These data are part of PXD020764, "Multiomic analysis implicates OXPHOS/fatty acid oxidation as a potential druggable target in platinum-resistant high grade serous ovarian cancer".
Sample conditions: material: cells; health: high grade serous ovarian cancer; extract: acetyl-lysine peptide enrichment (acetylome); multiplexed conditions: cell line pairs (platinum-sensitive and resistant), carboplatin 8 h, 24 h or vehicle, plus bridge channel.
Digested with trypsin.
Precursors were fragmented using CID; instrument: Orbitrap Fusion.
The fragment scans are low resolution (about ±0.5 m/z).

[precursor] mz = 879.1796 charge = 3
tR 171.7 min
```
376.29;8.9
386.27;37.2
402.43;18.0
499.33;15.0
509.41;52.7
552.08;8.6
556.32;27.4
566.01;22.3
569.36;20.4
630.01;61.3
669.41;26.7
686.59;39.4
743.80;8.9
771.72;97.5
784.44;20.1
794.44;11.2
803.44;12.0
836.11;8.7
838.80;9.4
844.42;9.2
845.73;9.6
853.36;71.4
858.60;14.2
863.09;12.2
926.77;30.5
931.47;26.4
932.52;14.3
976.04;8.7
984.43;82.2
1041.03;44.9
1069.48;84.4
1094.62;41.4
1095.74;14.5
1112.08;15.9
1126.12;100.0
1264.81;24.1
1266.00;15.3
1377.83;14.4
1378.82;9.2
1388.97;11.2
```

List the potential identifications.
(tmt)-LILPHVDIQLK(ac)YFDLGLPNR - 0.99

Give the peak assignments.
1126.12 (b17^2+), 771.72 (b11^2+), 1069.48 (b16^2+), 984.43 (b14^2+), 853.36 (b12^2+), 630.01 (b9^2+), 509.41 (b7^2+), 1041.03 (b15^2+), 1094.62 (y9), 686.59 (b10^2+), 386.27 (y3), 926.77 (b13^2+), 556.32 (y5), 669.41 (y6), 931.47 (y8), 1264.81 (y10), 566.01 (b8^2+), 569.36 (b3 or b12^3+), 784.44 (y7), 402.43 (b5^2+), 1266.00 (y10 13C), 499.33 (y4), 1095.74 (y9 13C), 1377.83 (y11), 932.52 (y8 13C), 858.60 (y14-18^2+), 803.44 (b5), 1378.82 (y11 13C)